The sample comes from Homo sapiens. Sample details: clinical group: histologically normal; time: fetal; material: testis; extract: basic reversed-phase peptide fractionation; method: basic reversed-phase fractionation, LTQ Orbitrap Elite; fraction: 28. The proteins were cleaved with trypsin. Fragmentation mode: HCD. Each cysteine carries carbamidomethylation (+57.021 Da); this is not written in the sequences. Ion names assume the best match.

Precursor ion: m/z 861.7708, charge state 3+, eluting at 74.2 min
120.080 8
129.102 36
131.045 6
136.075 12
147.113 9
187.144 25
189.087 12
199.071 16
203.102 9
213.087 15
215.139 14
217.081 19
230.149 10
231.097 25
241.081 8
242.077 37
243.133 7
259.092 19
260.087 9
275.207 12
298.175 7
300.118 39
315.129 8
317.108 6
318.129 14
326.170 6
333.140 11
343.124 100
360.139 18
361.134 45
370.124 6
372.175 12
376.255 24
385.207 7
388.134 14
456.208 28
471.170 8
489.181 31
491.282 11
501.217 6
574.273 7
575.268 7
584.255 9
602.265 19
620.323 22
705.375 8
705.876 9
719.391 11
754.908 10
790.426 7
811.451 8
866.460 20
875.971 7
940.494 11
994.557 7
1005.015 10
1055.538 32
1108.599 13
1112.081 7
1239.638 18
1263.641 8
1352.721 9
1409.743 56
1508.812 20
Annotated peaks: y1 +K 147.113 | y2 +K 275.207 | y3 +T 376.255 | y4 +D 491.282 | y5 +E 620.323 | y6 +V 719.391 | y7 +F 866.460 | y8 +K 994.557 | y9 +N 1108.599 | y10 +M 1239.638 | y11 +L 1352.721 | y12 +G 1409.743 | y12++ 705.375 | y13 +V 1508.812 | y13++ 754.908 | y14++ +L 811.451 | y15++ +E 875.971 | y16++ +E 940.494 | y17++ +E 1005.015 | y18++ +T 1055.538 | y19++ +I 1112.081 | b1 +[+43.0058]-S 131.045 | b2 +E 260.087 | b3 +T 361.134 | b5 +IT 575.268 | y1-H2O 129.102 | b2-H2O 242.077 | b3-H2O 343.124 | b4-H2O 456.208 | a3 333.140 | TI-CO internal 187.144 | DT-CO internal 189.087 | DT-H2O internal 199.071 | ET-CO internal 203.102 | ET-H2O internal 213.087 | TI internal 215.139 | DT internal 217.081 | TK internal 230.149 | ET internal 231.097 | EE-H2O internal 241.081 | EL internal 243.133 | EE internal 259.092 | TEE internal 360.139 | EEE-H2O internal 370.124 | EEL internal 372.175 | EEE internal 388.134 | TEEE internal 489.181 | EEEL internal 501.217 | imm(F) 120.080 | y12++ isotope 705.876
Proposed peptide: [+43.0058]-SETITEEELVGLMNKFVEDTKK
Assignment confidence: 0.99
Alternative assignments: n/a
PTMs: carbamylation on the N-terminus; Chemical formula: C111H183N27O41S; Error: +4.6 ppm; Intensity explained: 85%; Bond coverage: 21 of 21; Residues whose order the peaks leave open: none